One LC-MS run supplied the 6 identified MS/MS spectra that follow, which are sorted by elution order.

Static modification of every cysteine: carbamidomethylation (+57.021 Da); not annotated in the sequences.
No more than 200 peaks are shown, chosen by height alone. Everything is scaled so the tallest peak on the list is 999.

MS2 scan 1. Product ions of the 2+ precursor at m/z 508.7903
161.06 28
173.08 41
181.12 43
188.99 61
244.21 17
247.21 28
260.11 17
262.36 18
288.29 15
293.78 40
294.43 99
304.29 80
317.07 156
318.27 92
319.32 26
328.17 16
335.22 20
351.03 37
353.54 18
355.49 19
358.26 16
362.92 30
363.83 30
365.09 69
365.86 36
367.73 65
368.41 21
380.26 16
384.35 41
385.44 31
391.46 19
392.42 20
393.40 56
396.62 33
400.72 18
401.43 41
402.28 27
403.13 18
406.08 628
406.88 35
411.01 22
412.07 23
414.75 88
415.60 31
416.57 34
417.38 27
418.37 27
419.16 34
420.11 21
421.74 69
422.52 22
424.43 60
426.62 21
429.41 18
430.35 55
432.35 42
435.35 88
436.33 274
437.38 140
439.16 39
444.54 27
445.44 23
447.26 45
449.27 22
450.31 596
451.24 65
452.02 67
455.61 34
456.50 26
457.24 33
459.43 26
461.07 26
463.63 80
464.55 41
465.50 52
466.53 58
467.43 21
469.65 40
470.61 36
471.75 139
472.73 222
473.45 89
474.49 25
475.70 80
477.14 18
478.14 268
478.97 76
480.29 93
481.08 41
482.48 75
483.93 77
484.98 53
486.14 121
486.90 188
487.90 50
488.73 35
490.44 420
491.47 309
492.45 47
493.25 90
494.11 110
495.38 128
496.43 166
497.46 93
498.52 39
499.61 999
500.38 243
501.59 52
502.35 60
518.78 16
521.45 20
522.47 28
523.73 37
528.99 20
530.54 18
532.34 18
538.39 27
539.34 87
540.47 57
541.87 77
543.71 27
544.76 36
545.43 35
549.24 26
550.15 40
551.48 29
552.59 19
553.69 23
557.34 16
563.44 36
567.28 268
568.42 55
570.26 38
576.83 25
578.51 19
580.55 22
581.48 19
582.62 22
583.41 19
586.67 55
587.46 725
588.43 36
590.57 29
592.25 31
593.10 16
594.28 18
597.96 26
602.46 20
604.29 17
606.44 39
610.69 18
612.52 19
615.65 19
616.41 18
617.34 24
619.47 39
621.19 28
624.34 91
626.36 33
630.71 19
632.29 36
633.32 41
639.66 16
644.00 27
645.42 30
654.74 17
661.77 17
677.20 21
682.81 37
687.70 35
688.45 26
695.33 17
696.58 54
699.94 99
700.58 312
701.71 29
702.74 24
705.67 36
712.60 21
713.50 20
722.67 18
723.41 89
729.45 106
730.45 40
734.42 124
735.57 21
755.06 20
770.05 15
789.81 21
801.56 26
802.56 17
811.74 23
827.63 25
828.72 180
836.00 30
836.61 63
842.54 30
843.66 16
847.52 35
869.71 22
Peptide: GMQLHGVLR[+6.0201], very strong, 99%
Mods: a heavy SILAC label on R9
Chemical formula: C37[13C]6H75N15O11S
Mass error: -3.1 ppm
Taxon: Mus musculus
What each peak is:
mz,ion
499.61,p-H2O++
587.46,y5+
450.31,y4+
700.58,y6+
567.28,b5+
828.72,y7+
317.07,b3+
294.43,y2+ or y5++
480.29,y8++
624.34,b6+
723.41,b7+
414.75,y7++
451.24,y4+ isotope
836.61,b8+
393.40,y3+
568.42,b5+ isotope
430.35,b4+
181.12,y1+
588.43,y5+ isotope
701.71,y6+ isotope

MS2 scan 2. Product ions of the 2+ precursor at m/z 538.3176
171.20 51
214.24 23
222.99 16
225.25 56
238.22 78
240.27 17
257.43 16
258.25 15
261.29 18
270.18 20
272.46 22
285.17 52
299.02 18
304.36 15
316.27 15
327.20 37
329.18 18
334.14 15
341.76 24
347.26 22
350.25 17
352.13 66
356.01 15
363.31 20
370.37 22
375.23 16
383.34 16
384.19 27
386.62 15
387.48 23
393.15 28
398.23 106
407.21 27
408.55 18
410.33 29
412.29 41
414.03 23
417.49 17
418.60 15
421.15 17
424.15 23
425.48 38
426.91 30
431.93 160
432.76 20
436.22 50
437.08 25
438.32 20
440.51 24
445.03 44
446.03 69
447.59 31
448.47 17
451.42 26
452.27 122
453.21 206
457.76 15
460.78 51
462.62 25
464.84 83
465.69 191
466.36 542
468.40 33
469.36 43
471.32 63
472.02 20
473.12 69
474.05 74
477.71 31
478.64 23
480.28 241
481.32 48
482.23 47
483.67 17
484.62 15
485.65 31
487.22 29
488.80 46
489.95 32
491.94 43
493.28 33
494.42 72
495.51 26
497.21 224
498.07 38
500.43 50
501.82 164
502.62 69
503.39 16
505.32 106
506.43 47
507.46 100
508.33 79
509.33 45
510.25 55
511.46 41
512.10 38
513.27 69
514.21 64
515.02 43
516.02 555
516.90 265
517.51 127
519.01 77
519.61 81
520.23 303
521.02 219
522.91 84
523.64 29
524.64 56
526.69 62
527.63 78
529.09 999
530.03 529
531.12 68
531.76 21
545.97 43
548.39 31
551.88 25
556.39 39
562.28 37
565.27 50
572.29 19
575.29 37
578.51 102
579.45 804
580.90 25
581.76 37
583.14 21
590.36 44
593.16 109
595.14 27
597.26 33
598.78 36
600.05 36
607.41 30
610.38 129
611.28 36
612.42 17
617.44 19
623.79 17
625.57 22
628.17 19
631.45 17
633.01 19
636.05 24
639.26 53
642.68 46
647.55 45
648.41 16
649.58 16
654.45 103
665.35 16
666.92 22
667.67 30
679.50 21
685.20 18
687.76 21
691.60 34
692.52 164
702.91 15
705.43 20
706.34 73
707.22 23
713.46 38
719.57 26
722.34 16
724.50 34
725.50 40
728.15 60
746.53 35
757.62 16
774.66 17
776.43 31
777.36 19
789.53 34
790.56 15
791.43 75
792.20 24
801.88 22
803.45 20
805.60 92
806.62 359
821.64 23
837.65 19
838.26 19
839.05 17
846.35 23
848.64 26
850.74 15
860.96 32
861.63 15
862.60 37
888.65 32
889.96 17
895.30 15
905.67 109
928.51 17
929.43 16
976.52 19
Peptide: VAVNILNNGR[+6.0201], very strong, 99%
Mods: a heavy SILAC label on R10
Chemical formula: C39[13C]6H80N16O14
Mass error: -3.2 ppm
Taxon: Mus musculus
What each peak is:
mz,ion
529.09,p-H2O++
579.45,y5+
466.36,y4+
806.62,y7+
692.52,y6+
610.38,b6+
905.67,y8+
238.22,y2+
171.20,b2+
611.28,b6+ isotope
724.50,b7+

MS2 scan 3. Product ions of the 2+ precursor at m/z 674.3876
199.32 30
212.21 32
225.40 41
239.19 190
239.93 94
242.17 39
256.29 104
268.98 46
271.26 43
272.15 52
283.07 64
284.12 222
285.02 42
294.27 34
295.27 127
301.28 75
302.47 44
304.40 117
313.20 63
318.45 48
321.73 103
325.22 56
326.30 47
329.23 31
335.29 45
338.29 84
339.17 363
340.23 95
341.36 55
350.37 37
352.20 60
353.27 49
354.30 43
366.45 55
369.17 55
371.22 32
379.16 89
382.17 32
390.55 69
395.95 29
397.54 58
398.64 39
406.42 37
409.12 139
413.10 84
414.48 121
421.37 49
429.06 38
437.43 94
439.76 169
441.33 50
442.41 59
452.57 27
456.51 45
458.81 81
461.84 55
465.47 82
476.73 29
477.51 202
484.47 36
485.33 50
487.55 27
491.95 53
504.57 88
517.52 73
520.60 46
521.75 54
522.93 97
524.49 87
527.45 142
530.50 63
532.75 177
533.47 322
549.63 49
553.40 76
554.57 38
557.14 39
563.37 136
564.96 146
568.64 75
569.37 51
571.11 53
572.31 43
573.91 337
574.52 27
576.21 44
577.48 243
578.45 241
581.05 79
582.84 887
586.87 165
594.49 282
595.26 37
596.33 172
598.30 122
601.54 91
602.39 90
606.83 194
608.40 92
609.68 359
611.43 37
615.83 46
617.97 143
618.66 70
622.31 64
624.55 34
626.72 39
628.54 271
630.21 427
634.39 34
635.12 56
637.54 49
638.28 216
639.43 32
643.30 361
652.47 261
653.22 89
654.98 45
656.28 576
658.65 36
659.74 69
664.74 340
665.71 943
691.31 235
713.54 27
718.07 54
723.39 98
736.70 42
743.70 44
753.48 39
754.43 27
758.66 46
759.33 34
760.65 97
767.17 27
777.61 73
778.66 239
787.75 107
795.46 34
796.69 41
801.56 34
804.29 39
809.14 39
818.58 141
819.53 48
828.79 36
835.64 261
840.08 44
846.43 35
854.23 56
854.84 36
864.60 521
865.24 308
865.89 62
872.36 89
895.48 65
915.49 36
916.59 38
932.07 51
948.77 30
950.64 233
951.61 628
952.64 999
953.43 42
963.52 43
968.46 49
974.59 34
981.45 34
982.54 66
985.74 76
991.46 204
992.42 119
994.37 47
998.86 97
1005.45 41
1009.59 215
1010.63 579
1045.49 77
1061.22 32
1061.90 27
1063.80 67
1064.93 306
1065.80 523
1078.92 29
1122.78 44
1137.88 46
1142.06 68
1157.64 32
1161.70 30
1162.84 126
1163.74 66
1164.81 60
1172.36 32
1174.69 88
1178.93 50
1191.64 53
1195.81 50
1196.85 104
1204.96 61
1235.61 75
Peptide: LAVLSSSLTHWK[+6.0201], very strong, 99%
Mods: a heavy SILAC label on K12
Chemical formula: C56[13C]6H100N16O17
Mass error: -3.5 ppm
Taxon: Mus musculus
What each peak is:
mz,ion
665.71,p-H2O++
951.61,y8+
864.60,y7+
339.17,y2+
1064.93,y9+
577.48,y4+
284.12,b3+
1009.59,b10+
617.97,y11++
256.29,a3+
553.40,b6-H2O+
777.61,y6+
397.54,b4+
1195.81,b11+
484.47,b5+

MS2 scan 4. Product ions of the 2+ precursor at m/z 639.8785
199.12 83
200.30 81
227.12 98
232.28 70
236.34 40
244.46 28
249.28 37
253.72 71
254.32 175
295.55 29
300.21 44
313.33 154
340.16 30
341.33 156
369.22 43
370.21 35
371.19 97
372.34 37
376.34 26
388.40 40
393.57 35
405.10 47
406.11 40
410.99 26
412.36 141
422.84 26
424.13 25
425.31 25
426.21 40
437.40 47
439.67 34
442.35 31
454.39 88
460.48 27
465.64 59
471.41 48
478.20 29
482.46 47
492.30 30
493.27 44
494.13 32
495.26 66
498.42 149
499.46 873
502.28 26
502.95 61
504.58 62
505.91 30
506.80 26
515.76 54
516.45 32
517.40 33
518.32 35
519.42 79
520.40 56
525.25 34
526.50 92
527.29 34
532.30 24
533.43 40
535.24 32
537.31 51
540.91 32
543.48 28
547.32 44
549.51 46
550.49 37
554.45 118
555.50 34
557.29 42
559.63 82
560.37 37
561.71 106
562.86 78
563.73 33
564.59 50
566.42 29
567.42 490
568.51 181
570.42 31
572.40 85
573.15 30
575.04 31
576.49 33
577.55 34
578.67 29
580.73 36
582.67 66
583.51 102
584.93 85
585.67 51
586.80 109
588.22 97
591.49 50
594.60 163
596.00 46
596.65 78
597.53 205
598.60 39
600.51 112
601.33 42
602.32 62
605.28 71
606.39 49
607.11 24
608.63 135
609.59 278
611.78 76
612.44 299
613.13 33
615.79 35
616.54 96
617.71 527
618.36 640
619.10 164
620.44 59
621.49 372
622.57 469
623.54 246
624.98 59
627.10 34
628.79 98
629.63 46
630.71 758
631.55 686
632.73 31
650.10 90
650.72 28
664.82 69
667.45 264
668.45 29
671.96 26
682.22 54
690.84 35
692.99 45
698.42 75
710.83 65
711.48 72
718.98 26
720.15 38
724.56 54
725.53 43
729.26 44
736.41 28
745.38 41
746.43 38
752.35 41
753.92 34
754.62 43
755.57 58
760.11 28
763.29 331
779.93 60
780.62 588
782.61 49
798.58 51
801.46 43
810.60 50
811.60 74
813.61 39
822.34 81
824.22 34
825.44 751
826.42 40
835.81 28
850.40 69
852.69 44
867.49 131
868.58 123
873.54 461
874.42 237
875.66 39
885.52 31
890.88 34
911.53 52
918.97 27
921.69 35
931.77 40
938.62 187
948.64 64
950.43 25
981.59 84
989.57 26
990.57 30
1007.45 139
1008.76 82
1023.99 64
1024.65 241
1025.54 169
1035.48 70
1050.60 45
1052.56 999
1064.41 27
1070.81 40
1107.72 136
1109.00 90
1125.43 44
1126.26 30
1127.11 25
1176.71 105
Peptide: LININVLSVCK[+6.0201], very strong, 99%
Mods: a heavy SILAC label on K11
Chemical formula: C50[13C]6H101N15O16S
Mass error: -3.8 ppm
Taxon: Mus musculus
What each peak is:
mz,ion
1052.56,y9+
499.46,y4+
630.71,p-H2O++
825.44,y7+
780.62,b7+
612.44,y5+
667.45,b6+
938.62,y8+
341.33,b3+
313.33,y2+ or a3+
412.36,y3+
867.49,b8+
583.51,y10++
227.12,b2+
454.39,b4+
199.12,a2+
711.48,y6+
437.40,b4-NH3+
826.42,y7+ isotope
668.45,b6+ isotope

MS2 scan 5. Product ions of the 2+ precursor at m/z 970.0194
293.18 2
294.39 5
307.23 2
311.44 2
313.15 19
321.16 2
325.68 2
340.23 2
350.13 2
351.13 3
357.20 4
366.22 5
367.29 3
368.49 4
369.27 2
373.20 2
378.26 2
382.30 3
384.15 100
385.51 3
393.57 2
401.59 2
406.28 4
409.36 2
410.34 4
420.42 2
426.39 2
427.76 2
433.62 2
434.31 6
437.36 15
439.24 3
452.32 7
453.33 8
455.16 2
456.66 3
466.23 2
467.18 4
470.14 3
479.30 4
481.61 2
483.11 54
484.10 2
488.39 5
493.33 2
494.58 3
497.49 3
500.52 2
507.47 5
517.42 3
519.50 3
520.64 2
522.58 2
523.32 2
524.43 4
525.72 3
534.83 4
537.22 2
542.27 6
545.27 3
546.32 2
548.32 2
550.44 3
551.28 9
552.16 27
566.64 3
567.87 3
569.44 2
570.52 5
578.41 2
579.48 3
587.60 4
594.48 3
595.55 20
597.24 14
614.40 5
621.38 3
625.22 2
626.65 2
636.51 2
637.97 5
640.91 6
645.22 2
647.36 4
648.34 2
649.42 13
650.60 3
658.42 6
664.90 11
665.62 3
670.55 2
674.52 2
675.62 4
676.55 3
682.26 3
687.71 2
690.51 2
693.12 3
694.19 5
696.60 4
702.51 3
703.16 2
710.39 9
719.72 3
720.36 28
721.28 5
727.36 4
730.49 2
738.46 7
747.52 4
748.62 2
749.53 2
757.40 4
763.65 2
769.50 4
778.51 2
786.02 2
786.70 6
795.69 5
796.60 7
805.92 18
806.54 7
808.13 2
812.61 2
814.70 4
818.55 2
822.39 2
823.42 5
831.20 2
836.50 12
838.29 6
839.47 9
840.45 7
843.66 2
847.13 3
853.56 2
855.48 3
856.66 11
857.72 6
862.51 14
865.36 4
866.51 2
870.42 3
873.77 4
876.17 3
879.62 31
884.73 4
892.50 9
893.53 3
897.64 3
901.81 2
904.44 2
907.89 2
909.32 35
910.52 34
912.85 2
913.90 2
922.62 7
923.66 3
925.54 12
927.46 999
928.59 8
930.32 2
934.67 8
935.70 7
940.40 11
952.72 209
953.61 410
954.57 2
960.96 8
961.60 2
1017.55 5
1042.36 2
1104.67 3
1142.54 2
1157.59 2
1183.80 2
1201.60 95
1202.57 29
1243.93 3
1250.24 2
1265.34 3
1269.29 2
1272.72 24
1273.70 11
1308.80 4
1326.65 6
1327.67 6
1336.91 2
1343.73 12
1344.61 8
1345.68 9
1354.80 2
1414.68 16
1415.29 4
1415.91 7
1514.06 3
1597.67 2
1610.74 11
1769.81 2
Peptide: AVGTPVAAAPSSSFTPGFLR[+6.0201], strong, 90%
Mods: a heavy SILAC label on R20
Chemical formula: C82[13C]6H137N23O26
Mass error: -3.3 ppm
Taxon: Mus musculus
What each peak is:
mz,ion
1201.60,y11+
1202.57,y11+ isotope
720.36,b9-H2O+
1272.72,y12+
1273.70,y12+ isotope
721.28,b9-H2O+ isotope

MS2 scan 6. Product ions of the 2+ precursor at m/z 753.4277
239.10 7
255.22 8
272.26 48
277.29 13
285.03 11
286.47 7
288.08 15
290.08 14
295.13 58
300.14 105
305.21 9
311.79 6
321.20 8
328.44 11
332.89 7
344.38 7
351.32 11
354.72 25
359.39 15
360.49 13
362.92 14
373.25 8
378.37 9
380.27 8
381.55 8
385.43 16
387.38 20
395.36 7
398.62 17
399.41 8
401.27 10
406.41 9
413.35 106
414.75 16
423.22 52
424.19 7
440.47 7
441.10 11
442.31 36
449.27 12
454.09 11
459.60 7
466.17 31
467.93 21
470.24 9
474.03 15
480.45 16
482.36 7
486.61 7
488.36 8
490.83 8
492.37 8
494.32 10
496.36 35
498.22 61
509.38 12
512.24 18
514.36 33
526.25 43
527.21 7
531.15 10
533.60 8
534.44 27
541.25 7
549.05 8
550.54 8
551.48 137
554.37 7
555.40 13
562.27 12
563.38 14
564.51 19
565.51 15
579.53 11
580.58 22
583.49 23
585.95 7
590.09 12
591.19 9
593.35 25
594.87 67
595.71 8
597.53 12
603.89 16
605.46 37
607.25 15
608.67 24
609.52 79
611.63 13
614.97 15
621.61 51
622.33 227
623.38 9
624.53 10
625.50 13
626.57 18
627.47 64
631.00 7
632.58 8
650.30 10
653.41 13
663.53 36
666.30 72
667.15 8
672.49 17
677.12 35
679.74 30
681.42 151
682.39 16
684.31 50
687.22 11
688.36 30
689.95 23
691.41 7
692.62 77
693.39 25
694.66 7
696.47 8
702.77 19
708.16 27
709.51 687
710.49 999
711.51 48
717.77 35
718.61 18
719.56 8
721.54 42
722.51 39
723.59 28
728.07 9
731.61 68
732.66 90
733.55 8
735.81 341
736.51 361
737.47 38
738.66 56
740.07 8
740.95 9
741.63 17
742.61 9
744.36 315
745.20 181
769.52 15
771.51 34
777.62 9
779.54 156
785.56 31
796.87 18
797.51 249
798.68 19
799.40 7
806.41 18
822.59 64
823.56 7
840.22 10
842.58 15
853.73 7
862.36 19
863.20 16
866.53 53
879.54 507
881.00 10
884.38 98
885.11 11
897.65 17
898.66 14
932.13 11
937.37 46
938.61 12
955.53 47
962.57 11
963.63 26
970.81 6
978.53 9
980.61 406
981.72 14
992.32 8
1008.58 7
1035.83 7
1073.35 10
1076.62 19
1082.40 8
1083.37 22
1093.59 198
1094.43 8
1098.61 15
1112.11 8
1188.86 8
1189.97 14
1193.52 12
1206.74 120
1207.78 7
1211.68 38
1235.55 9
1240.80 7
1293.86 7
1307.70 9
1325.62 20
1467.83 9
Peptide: WLLLTGISAQQNR[+6.0201], very strong, 99%
Mods: a heavy SILAC label on R13
Chemical formula: C61[13C]6H110N20O19
Mass error: -3.2 ppm
What each peak is:
mz,ion
709.51,y6+
879.54,y8+
980.61,y9+
744.36,p-H2O++
797.51,b7+
622.33,y5+
1093.59,y10+
779.54,b7-H2O+
551.48,y4+
1206.74,y11+
413.35,b3+
300.14,b2+
884.38,b8+
609.52,b5-H2O+
627.47,b5+
822.59,y7+
295.13,y2+
866.53,b8-H2O+
423.22,y3+
684.31,b6+
272.26,a2+
955.53,b9+
526.25,b4+
1211.68,b11+
605.46,y5-NH3+
534.44,y4-NH3+
963.63,y9-NH3+
1325.62,b12+
798.68,b7+ isotope
981.72,y9+ isotope
623.38,y5+ isotope
1094.43,y10+ isotope
424.19,y3+ isotope
527.21,b4+ isotope
823.56,y7+ isotope
1207.78,y11+ isotope

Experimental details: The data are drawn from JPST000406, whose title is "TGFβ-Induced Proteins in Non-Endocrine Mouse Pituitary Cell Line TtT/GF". Species: Mus musculus. Sample conditions: strain: TtT/GF; material: cultured cells; silac mix: vehicle (light) and TGFβ (heavy); fraction: fraction 23. The peptides result from digestion with trypsin. The measurements were made on LTQ Orbitrap. MS2 resolution: low (0.5 m/z tolerance).